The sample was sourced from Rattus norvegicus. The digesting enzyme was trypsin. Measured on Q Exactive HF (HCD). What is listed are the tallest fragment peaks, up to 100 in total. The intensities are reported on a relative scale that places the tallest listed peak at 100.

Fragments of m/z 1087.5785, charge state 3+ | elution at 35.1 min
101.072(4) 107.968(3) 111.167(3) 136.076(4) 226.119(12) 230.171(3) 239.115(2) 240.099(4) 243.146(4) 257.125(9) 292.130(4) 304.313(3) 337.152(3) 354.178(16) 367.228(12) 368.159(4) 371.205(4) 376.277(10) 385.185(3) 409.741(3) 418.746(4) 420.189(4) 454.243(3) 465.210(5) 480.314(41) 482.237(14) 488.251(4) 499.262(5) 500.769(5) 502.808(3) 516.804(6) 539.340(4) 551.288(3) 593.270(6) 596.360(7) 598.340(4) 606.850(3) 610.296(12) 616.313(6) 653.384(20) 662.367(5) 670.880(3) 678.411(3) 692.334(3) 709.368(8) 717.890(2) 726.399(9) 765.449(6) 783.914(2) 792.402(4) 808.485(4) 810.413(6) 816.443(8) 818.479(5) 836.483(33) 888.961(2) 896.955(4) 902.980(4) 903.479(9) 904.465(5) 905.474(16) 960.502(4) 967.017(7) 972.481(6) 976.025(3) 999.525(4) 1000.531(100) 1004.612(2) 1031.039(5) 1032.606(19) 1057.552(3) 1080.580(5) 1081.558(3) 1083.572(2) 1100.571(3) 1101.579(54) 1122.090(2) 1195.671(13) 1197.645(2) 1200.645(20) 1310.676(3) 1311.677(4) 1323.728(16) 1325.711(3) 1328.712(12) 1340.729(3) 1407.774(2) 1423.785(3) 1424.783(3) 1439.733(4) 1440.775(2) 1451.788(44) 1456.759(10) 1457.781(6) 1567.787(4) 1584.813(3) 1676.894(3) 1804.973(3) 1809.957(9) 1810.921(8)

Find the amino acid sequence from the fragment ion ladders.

The precursor's neutral mass is 3259.714 Da, given m/z 1087.5785 and charge 3+.

y ions, from the C-terminus, starting at water plus a proton (19.018):
y1 376.277: +357.259 = K(+229.16)
y2 539.340: +163.063 = Y
y3 596.360: +57.020 = G
y4 653.384: +57.024 = G
y5 816.443: +163.059 = Y
y6 903.479: +87.036 = S
y7 1000.531: +97.052 = P
y8 1101.579: +101.048 = T
y9 1200.645: +99.066 = V
y10 1328.712: +128.067 = Q
y11 1456.759: +128.047 = Q
y12 1584.813: +128.054 = Q
Remaining mass between the last y ion and MH+: 1675.91 = a stretch of undetermined residues

b series, N-terminal residue first, counted from a proton (1.007):
b1 367.228: +366.221 = H with the terminal +229.16
b2 480.314: +113.086 = L/I
b4 678.411: +198.097 = perhaps P + T (order unknown)
b5 765.449: +87.038 = S
b6 836.483: +71.034 = A
b8 1032.606: +196.123 = perhaps P + V (order unknown)
b9 1195.671: +163.065 = Y
b10 1323.728: +128.057 = Q
b11 1451.788: +128.060 = Q
b13 1676.894: +225.106 = perhaps P + Q (order unknown)

Together the steps give [TMT6plex]-HL<gap 198.097>SA<gap 196.123>YQQ<gap 225.106>QQQVTPSYGGYK[TMT6plex], with each open stretch written as its mass. Mass does not tell L from I, so L stands for either.

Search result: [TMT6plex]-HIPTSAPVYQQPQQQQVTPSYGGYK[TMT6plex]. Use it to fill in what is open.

Gap 198.097 -> PT (198.100)
Gap 196.123 -> PV (196.121)
Gap 225.106 -> PQ (225.111)
The whole peptide comes to 3259.703 Da, against 3259.714 measured.

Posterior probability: 0.99
What each peak is: 376.277 is y1, 539.340 is y2, 596.360 is y3, 653.384 is y4, 816.443 is y5, 903.479 is y6, 1000.531 is y7, 500.769 is y7++, 1101.579 is y8, 551.288 is y8++, 1200.645 is y9, 1328.712 is y10, 1456.759 is y11, 1584.813 is y12, 1809.957 is y14, 905.474 is y14++, 367.228 is b1, 480.314 is b2, 678.411 is b4, 765.449 is b5, 836.483 is b6, 418.746 is b6++, 1032.606 is b8, 516.804 is b8++, 1195.671 is b9, 598.340 is b9++, 1323.728 is b10, 662.367 is b10++, 1451.788 is b11, 726.399 is b11++, 1676.894 is b13, 1804.973 is b14, 902.980 is b14++, 967.017 is b15++, 1031.039 is b16++, 1080.580 is b17++, 1083.572 is y8-H2O, 1310.676 is y10-H2O, 1311.677 is y10-NH3, 1439.733 is y11-NH3, 1567.787 is y12-NH3, 783.914 is y12-H2O++, 896.955 is y14-NH3++, 960.502 is y15-H2O++, 818.479 is b6-H2O, 409.741 is b6-H2O++, 717.890 is b11-NH3++, 1122.090 is b18-H2O++, 808.485 is a6, 1004.612 is a8, 1423.785 is a11, 1081.558 is precursor-H2O+++, 226.119 is int. QP, 257.125 is int. QQ, 292.130 is int. YQ, 354.178 is int. QQP, 385.185 is int. QQQ, 420.189 is int. YQQ, 482.237 is int. QQPQ, 488.251 is int. PVYQ, 610.296 is int. PQQQQ, 616.313 is int. PVYQQ, 709.368 is int. PQQQQV, 101.072 is Q immonium, 136.076 is Y immonium, 230.171 is tag ion, 1424.783 is a11 isotope